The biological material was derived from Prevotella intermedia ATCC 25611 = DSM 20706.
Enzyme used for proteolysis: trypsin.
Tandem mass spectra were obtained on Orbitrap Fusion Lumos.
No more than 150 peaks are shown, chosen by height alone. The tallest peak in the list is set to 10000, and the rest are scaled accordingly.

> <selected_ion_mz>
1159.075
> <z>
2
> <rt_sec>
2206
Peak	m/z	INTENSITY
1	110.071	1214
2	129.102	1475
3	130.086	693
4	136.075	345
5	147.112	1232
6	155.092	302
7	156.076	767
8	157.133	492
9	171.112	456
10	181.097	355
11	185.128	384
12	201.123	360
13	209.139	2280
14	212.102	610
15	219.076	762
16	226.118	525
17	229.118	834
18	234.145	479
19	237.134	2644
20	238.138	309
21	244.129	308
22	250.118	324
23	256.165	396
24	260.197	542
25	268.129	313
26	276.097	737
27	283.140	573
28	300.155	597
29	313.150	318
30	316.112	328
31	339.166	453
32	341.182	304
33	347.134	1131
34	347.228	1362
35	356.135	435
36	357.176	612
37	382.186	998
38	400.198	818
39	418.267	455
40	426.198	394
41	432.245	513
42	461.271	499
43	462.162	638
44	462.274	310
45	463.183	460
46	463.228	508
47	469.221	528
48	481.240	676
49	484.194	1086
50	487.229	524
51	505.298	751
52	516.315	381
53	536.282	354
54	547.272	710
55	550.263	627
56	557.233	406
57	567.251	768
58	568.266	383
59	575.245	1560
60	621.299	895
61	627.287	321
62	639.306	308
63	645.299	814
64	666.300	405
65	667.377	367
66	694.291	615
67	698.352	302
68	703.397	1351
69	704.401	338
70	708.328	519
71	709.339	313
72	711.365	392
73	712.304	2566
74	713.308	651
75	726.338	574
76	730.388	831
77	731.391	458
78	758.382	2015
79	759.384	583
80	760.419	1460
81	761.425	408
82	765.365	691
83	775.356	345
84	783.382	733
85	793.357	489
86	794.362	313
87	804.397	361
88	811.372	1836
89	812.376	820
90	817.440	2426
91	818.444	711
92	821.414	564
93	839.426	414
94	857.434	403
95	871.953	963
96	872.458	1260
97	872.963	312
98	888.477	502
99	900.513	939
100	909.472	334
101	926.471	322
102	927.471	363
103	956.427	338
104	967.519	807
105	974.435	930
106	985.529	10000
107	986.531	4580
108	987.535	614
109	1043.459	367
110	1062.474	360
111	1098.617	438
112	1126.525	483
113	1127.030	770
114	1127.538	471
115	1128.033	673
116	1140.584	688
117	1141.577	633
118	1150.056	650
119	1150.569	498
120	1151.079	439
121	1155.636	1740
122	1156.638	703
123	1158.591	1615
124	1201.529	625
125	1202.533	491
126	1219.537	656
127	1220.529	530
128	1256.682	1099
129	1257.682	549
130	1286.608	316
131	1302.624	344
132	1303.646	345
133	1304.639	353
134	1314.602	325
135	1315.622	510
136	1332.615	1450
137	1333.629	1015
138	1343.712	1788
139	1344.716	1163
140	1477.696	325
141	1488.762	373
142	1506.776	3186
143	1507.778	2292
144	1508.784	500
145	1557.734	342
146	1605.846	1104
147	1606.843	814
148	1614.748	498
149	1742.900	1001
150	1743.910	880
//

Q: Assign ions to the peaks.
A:
y1: 147.112
y2: 260.197
y3: 347.228
y4: 418.267
y5: 505.298
y7: 703.397
y8: 760.419
y9: 817.440
y10: 888.477
y11: 985.529
y12: 1098.617
y13: 1155.636
y14: 1256.682
y15: 1343.712
y16: 1506.776
y17: 1605.846
y18: 1742.900
y18^2+: 871.953
b2: 229.118
b3: 300.155
b4: 357.176
b5: 575.245
b6: 712.304
b7: 811.372
b8: 974.435
b11: 1219.537
b12: 1332.615
b15: 1557.734
b16: 1614.748
y1-18: 129.102
y1-17: 130.086
y11-18: 967.519
y16-18: 1488.762
b4-18: 339.166
b5-18: 557.233
b6-18: 694.291
b7-18: 793.357
b8-18: 956.427
b9-18: 1043.459
b11-18: 1201.529
b12-18: 1314.602
a2: 201.123
a7: 783.382
int GL: 171.112
int HV-28: 209.139
int GGP: 212.102
int PAG: 226.118
int HV: 237.134
int GW[Dioxidation]: 276.097
int PAGG: 283.140
int GGPT: 313.150
int AGW[Dioxidation]: 347.134
int W[Dioxidation]H: 356.135
int HVY: 400.198
int DAGW[Dioxidation]: 462.162
int PAGGPT: 481.240
int AGW[Dioxidation]H: 484.194
int HVYS: 487.229
imm. H: 110.071
imm. Y: 136.075
int HV isotope: 238.138
y7 isotope: 704.401
b6 isotope: 713.308
y8 isotope: 761.425
b7-18 isotope: 794.362
b7 isotope: 812.376
y9 isotope: 818.444
y18^2+ isotope: 872.458
y18^2+ 2nd isotope: 872.963
y11 isotope: 986.531
y11 2nd isotope: 987.535
y13 isotope: 1156.638
b11-18 isotope: 1202.533
y14 isotope: 1257.682
b12 isotope: 1333.629
y15 isotope: 1344.716
y16 isotope: 1507.778
y16 2nd isotope: 1508.784
y17 isotope: 1606.843
y18 isotope: 1743.910

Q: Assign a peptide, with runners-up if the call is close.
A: IDAGW[Dioxidation]HVYSTGLPAGGPTSASIK (confidence 0.90)

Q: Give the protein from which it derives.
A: Thiol:disulfide interchange protein DsbD (PIOMA14_I_1931, A0A0T7AN77), residues 62 to 84; it is shared, with other genes numbering 12.

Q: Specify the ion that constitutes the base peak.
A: m/z 985.529 represents y11, namely the last 11 residues (PAGGPTSASIK), charge 1+.